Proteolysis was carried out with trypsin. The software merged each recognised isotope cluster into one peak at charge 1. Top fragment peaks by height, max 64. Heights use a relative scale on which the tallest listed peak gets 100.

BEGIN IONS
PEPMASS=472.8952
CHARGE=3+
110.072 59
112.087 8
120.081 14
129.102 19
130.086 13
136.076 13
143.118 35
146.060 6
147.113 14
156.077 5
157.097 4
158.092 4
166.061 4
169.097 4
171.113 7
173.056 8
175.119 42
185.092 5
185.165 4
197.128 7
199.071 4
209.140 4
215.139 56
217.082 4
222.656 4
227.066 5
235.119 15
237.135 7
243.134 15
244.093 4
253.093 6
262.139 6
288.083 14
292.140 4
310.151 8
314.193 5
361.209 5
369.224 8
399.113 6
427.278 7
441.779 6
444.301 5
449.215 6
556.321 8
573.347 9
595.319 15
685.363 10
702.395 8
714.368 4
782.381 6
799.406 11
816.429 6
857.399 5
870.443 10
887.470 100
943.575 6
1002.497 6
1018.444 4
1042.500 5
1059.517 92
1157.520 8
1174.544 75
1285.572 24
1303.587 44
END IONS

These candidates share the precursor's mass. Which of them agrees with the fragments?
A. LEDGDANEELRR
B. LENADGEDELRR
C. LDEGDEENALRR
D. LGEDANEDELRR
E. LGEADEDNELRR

A, peptide LEDGDANEELRR. Matched b and y ions: 12 for A, 7 for B, 7 for C, 7 for D and 6 for E.

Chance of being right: 99%
Fragment annotation: 112.087 = Imm-R-NH3, 158.092 = y1-NH3, 173.056 = internal DG, 175.119 = y1, 215.139 = a2, 222.656 = y3(2+), 243.134 = b2, 244.093 = internal NE, 288.083 = internal DGD, 314.193 = y2-NH3, 427.278 = y3-NH3, 444.301 = y3, 556.321 = y4-NH3, 573.347 = y4, 685.363 = y5-NH3, 702.395 = y5, 799.406 = y6-NH3, 816.429 = y6, 870.443 = y7-NH3, 887.470 = y7, 1002.497 = y8, 1042.500 = y9-NH3, 1059.517 = y9, 1157.520 = y10-NH3, 1174.544 = y10, 1285.572 = y11-H2O, 1303.587 = y11